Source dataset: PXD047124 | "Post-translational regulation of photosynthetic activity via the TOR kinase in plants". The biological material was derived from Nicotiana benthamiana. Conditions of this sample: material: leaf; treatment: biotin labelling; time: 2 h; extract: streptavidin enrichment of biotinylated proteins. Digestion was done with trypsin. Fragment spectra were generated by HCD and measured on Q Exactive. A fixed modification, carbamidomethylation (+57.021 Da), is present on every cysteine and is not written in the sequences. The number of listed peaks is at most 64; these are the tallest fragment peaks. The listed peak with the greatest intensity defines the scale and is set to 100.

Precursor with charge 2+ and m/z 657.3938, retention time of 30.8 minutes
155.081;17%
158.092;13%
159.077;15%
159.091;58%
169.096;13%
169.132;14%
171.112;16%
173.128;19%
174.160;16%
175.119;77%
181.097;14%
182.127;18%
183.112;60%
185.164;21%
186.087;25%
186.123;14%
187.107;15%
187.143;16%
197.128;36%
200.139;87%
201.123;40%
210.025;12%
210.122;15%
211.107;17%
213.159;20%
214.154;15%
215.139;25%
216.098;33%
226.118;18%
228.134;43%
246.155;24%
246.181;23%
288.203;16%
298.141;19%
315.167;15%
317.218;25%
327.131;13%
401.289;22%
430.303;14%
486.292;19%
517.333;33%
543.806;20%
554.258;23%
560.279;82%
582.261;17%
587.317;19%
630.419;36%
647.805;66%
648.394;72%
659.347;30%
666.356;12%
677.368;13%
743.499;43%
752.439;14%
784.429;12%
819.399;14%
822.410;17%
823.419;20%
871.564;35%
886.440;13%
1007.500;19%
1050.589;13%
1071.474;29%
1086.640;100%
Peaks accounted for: y2+ at 246.181 | y3+ at 317.218 | y4+ at 430.303 | y5+ at 517.333 | y6+ at 630.419 | y7+ at 743.499 | y8+ at 871.564 | y10+ at 1086.640 | b2+ at 228.134 | b3+ at 315.167 | b2-H2O+ at 210.122 | b2-NH3+ at 211.107 | b3-NH3+ at 298.141 | b5-NH3+ at 554.258 | b6-H2O+ at 666.356 | b10-H2O+ at 1050.589 | a2+ at 200.139 | precursor-H2O++ at 648.394
Proposed sequence: QVSQQILSLAVK
Confidence: high
Chemical formula: C58H104N16O18
Calculated monoisotopic mass: 1312.7715 Da
Bonds covered: 9 of 11
Precursor neutral mass: 1312.773 Da
Residues whose order the peaks leave open: Q1-V2, V11-K12